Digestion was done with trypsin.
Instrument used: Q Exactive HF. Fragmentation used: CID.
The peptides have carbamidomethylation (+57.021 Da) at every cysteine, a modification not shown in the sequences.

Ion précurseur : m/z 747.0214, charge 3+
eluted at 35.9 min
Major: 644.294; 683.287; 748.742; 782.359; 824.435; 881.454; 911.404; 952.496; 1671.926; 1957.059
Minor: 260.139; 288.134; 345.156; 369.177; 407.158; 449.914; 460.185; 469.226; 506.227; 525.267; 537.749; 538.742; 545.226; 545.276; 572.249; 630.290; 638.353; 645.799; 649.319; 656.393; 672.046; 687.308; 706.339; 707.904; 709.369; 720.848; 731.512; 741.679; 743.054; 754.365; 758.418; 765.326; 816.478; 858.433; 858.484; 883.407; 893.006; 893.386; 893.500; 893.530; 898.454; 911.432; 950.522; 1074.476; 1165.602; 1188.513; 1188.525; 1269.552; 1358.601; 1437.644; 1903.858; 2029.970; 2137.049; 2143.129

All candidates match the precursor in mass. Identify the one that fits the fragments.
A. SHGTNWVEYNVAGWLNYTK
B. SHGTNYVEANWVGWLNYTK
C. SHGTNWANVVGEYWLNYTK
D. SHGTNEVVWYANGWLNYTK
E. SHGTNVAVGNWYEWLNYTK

The answer is A. Number of matched b and y ions: 13 for A, 5 for B, 4 for C, 5 for D and 4 for E.

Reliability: near certain, 99%
Peak labels: int(EYN) = 407.158, int(VEYN) = 506.227, y4 = 525.267, y5 = 638.353, b11 2+ = 644.294, b6 = 683.287, y12-NH3 2+ = 720.848, a7 = 754.365, b7-NH3 = 765.326, b7 = 782.359, y6 = 824.435, y7 = 881.454, a8 = 883.407, b8-H2O = 893.386, b8 = 911.404, y8 = 952.496, b9 = 1074.476, y10 = 1165.602, b10 = 1188.513, b11-H2O = 1269.552, b12 = 1358.601